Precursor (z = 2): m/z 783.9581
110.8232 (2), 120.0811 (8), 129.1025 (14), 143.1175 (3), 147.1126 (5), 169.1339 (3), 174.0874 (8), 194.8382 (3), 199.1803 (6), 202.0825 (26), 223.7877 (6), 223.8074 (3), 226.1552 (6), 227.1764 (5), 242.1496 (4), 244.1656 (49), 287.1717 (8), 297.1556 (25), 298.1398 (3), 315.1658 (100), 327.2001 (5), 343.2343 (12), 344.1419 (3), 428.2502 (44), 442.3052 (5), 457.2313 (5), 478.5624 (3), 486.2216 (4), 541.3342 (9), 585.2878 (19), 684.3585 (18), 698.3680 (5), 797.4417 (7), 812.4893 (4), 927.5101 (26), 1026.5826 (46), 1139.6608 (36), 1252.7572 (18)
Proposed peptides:
  NSLLIVDEIQVVPK (very high, 99%)
Modifications: none
Elemental formula: C71H123N17O22
Theoretical neutral mass: 1565.9029 Da
Share of listed intensity explained: 85%
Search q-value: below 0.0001
Taxon: Nitrososphaera viennensis
Annotation:
y1-H2O 129.1025
y1 147.1126
a2 174.0874
internal-LL-CO 199.1803
b2 202.0825
y2-H2O 226.1552
internal-LL 227.1764
internal-IQ 242.1496
y2 244.1656
a3 287.1717
b3-H2O 297.1556
b3-NH3 298.1398
b3 315.1658
internal-QVV 327.2001
y3 343.2343
b4 428.2502
y4 442.3052
internal-IVDE 457.2313
internal-DEIQ 486.2216
b5 541.3342
y7 812.4893
y8 927.5101
y9 1026.5826
y10 1139.6608
y11 1252.7572

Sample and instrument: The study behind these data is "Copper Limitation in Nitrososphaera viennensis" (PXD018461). Organism: Nitrososphaera viennensis EN76. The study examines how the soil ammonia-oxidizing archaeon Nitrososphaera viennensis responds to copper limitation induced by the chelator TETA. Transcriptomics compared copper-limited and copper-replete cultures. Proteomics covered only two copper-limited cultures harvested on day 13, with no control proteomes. Sample conditions: strain: EN76; material: cells; treatment: copper limitation (TETA chelator); time: 13 days; extract: TRIzol protein extract. Protease for the digest: trypsin. Acquisition instrument: Q Exactive Plus. Processing: isotope clusters collapsed and converted to charge 1; other peaks left as measured.